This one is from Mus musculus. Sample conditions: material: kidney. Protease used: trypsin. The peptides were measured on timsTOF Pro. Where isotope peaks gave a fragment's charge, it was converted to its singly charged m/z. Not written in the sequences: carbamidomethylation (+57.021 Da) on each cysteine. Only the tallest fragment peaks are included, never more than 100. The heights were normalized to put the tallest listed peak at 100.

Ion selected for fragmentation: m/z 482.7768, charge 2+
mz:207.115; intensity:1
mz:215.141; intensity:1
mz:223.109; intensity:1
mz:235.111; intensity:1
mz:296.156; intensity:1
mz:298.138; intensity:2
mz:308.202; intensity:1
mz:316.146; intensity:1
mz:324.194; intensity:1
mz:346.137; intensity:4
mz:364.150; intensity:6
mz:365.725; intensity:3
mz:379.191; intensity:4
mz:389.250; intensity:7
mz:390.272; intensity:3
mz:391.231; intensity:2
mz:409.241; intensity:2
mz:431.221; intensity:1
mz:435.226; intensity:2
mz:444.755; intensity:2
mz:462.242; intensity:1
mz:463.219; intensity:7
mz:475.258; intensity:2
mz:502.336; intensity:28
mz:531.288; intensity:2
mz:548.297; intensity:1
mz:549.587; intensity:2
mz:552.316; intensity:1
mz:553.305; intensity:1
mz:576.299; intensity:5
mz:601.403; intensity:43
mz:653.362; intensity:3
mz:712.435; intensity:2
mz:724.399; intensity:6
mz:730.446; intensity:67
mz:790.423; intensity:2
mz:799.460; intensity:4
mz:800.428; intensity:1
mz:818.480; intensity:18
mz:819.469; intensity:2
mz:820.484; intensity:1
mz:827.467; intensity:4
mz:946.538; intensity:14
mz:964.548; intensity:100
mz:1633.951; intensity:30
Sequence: FSEVLK[hydroxyisobutyryl]R - highly likely
Monoisotopic mass: 963.5389 Da; Share of listed intensity explained: 71%; Taxon: Mus musculus; Observed mass: 963.539 Da; Residues whose order the peaks leave open: K6-R7
Assignments: 389.250 [y2], 502.336 [y3], 601.403 [y4], 730.446 [y5], 365.725 [y5(2+)], 409.241 [y6(2+)], 235.111 [b2], 364.150 [b3], 463.219 [b4], 576.299 [b5], 712.435 [y5-H2O], 799.460 [y6-H2O], 346.137 [b3-H2O], 207.115 [a2], 435.226 [a4], 964.548 [precursor]